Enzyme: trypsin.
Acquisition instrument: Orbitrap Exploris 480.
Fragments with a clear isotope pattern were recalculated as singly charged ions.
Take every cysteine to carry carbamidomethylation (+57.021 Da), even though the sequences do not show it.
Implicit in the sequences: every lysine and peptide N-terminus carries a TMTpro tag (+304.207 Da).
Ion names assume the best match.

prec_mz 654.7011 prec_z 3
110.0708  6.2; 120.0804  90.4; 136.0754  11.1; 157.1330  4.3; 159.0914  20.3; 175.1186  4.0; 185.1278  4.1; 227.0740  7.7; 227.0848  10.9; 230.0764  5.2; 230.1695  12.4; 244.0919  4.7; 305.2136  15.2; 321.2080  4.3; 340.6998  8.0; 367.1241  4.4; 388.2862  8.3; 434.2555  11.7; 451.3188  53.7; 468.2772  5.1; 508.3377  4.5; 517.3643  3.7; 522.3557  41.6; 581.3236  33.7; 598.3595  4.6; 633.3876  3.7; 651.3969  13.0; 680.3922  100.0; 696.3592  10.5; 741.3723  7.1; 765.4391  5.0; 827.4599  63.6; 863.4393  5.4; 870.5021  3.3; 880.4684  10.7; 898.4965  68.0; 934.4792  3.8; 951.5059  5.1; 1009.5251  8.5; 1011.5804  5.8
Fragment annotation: 451.3188 (y1), 522.3557 (y2), 651.3969 (y3), 765.4391 (y4), 880.4684 (y5), 951.5059 (y6), 434.2555 (b1), 581.3236 (b2), 680.3922 (b3), 827.4599 (b4), 898.4965 (b5), 1011.5804 (b6), 633.3876 (y3-18), 863.4393 (y5-17), 934.4792 (y6-17), 870.5021 (a5), 157.1330 (int(AL-28)), 185.1278 (int(AL)), 230.0764 (int(DN)), 244.0919 (int(NE)), 120.0804 (immonium F), 305.2136 (whole tag)
Proposed peptide: EFVFALADNEAK - 99%
PTMs: only the fixed ones | Calculated mass: 1961.0755 Da | Precursor error: +3.0 ppm | Observed mass: 1961.081 Da | Order taken from the database: none